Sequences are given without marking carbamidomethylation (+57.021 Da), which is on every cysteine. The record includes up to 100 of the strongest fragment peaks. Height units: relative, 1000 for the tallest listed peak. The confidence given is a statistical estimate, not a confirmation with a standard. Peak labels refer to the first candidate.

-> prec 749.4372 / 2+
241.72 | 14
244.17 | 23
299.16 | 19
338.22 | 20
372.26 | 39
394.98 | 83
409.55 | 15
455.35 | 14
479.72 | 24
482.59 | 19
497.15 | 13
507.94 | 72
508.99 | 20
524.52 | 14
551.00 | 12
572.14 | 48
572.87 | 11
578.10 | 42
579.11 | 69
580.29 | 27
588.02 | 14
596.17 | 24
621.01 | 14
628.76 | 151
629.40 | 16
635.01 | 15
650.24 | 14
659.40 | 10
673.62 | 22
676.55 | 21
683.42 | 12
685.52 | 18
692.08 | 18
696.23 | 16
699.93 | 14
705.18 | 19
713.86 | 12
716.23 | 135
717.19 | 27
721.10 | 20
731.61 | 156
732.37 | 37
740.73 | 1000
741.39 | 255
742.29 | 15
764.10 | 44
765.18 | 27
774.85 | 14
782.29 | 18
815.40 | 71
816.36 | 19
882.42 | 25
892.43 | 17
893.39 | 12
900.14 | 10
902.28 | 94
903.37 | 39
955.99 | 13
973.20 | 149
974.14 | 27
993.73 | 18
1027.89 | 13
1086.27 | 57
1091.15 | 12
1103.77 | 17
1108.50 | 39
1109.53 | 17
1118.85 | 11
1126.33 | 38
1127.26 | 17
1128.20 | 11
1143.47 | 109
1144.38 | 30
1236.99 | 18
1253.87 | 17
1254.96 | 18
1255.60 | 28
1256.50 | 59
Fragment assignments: y2+ at 244.17, y3+ at 372.26, y7+ at 716.23, y8+ at 815.40, y9+ at 902.28, y10+ at 973.20, y11+ at 1086.27, y12+ at 1143.47, y12++ at 572.14, y13+ at 1256.50, y13++ at 628.76, b6+ at 596.17, b4-NH3+ at 394.98, b5-NH3+ at 507.94, b6-H2O+ at 578.10, b6-NH3+ at 579.11, b12-H2O+ at 1108.50, a10+ at 882.42, precursor-H2O++ at 740.73, precursor-NH3++ at 741.39, b5-NH3+ 13C at 508.99, b6-NH3+ 13C at 580.29, y7+ 13C at 717.19, y8+ 13C at 816.36, y9+ 13C at 903.37, y10+ 13C at 974.14, b12-H2O+ 13C at 1109.53, y12+ 13C at 1144.38
Likeliest peptide: QLIGLASVGATDKPK (firm)
Molecular formula: C66H116N18O21
Intensity explained: 73%
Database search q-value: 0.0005
Source protein: RimJ/RimL family protein N-acetyltransferase (C8U37_12334, A0A2T5IBS1)
Neutral mass: 1496.860 Da

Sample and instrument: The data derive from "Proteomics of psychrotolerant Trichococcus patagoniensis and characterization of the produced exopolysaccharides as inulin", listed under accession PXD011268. The sample under study is from Trichococcus patagoniensis. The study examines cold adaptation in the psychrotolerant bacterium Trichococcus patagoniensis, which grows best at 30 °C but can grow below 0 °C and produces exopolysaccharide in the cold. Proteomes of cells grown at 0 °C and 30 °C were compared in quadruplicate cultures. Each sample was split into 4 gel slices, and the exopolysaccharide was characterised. Recorded for this sample: strain: DSM 18806T; material: cells; treatment: growth at 30 °C; extract: French press lysate, in-gel tryptic digest; fraction: gel slice d. The proteins underwent trypsin digestion. MS2 spectra: CID, acquired on LTQ Orbitrap. Fragment masses are of low resolution, good to about 0.5 m/z.